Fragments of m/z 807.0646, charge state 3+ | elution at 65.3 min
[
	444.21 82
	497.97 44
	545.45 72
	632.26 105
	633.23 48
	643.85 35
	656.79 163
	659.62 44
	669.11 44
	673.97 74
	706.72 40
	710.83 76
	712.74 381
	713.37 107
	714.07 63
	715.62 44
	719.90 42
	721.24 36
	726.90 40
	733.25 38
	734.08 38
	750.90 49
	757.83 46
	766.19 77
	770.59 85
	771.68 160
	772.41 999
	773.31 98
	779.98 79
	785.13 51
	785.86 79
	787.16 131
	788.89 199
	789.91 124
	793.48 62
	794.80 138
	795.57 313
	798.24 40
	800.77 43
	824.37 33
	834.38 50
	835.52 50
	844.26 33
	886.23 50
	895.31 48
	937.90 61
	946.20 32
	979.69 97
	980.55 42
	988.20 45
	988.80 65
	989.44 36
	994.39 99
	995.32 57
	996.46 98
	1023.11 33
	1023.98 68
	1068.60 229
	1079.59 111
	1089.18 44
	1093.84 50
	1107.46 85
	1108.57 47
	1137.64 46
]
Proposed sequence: KWAEEQPTDNIIC(+57.02)TTSTPLSK (99%)
Mods: carbamidomethylation on C13 | Chemical formula: C104H167N27O37S | Theoretical neutral mass: 2418.1737 Da | Precursor mass error: -0.7 ppm | Share of listed intensity explained: 35% | Backbone bonds with an ion: 8 of 20 | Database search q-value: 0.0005
Peaks accounted for: 444.21 is y4 | 632.26 is y6 | 633.23 is y6 isotope | 656.79 is b11++ | 713.37 is b12++ | 733.25 is y7 | 772.41 is b6 | 773.31 is b6 isotope | 824.37 is y15++ | 834.38 is y8 | 937.90 is b16++ | 994.39 is y9 | 995.32 is y9 isotope | 1107.46 is y10 | 1108.57 is y10 isotope

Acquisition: The specimen is from Pieris rapae rapae. Sample details: health: wild-caught adult male. Protease for the digest: trypsin. These are CID spectra acquired on Orbitrap Fusion Lumos. MS2 resolution: low (0.5 m/z tolerance).